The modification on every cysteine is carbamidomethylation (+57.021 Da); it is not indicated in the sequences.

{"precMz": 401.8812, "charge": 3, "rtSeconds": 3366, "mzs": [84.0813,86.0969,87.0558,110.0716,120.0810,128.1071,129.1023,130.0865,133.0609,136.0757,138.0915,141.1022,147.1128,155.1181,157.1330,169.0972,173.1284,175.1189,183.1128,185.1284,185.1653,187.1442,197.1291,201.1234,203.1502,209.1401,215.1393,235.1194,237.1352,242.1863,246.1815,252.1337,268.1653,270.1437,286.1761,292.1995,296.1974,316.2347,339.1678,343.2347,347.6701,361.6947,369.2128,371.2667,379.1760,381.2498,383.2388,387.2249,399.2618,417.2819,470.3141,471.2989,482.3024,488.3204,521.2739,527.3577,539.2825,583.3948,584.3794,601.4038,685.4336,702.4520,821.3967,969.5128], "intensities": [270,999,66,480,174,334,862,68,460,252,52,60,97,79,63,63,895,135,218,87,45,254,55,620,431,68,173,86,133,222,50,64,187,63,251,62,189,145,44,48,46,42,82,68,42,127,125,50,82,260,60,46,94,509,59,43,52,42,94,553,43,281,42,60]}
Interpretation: HPGSFD(-h2o)VVHVK
How sure: speculative
Other contenders: none found
Measured neutral mass: 1202.622 Da
Annotation: y1-H2O at 129.1023 | H immonium at 110.0716 | K-NH3 immonium at 84.0813 | F immonium at 120.0810 | y3 at 383.2388 | y1 at 147.1128 | y4 at 482.3024 | b2 at 235.1194 | y1-NH3 at 130.0865 | y9 at 969.5128 | y2 at 246.1815 | b8 at 821.3967 | b4 at 379.1760

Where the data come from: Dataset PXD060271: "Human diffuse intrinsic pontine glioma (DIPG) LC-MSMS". The sample under study is from Homo sapiens. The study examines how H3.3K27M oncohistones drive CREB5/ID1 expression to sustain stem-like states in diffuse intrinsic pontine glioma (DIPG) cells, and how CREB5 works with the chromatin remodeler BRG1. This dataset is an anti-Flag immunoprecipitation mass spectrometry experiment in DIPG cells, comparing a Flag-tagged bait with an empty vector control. Proteins were cut into peptides with trypsin. MS2 spectra: HCD, acquired on Q Exactive HF.